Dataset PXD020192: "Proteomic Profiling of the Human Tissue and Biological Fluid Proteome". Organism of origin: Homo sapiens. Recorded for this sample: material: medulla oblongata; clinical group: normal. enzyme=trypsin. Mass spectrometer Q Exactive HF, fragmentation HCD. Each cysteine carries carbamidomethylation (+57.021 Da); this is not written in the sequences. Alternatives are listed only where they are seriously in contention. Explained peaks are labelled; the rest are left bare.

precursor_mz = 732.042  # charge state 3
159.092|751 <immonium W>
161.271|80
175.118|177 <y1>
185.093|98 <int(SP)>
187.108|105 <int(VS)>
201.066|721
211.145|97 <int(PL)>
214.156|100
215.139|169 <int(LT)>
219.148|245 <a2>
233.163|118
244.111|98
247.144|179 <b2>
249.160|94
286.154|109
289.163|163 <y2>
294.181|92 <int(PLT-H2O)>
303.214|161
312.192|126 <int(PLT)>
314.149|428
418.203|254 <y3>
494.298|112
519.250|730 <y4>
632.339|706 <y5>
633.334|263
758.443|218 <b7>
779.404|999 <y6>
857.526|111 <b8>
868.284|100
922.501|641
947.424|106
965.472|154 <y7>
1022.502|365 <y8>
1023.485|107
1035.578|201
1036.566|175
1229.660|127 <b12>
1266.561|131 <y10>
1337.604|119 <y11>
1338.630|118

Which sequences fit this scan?
1. FVSPLTLVADEGWFITENR (confident)